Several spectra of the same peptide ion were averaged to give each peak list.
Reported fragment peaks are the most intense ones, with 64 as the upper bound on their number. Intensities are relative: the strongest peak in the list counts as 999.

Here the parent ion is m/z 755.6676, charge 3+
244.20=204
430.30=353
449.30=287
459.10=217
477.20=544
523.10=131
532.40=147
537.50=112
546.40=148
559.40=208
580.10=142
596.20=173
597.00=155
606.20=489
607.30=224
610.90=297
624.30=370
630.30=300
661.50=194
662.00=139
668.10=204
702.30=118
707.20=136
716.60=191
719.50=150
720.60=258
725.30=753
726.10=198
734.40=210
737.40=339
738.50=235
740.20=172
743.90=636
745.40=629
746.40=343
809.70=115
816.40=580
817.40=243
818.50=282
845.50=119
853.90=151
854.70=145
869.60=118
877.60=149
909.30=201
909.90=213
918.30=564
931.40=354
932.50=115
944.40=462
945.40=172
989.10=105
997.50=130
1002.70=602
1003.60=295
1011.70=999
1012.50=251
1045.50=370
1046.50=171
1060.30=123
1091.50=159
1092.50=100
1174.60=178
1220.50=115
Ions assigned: {"244.20": "y2 +PK", "430.30": "y3 +W", "559.40": "y4 +E", "630.30": "y5 +A", "745.40": "y6 +D", "816.40": "y7 +A", "931.40": "y8 +D", "1045.50": "y9 +N", "523.10": "y9²⁺", "1174.60": "y10 +E", "661.50": "y11²⁺ +F", "944.40": "b7", "1091.50": "b8 +F", "546.40": "b8²⁺", "1220.50": "b9 +E", "610.90": "b9²⁺", "668.10": "b10²⁺ +N", "725.30": "b11²⁺ +D", "818.50": "b13²⁺ +AD", "853.90": "b14²⁺ +A", "918.30": "b15²⁺ +E", "1011.70": "b16²⁺ +W", "1060.30": "b17²⁺ +P", "746.40": "y6 M+1", "817.40": "y7 M+1", "932.50": "y8 M+1", "945.40": "b7 M+1", "1046.50": "y9 M+1", "1092.50": "b8 M+1"}
Peptide: LQHTDYWFENDADAEWPK [0.99]
Molecular formula: C104H137N25O33
Calculated mass: 2263.9811 Da
Explained intensity: 52%
Cleavages seen: 11 of 17
Residues whose order the peaks leave open: L1-W7

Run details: The sample analysed here came from Schizosaccharomyces pombe. Precursors were fragmented using CID. Expect fragment mass errors of up to 0.5 m/z.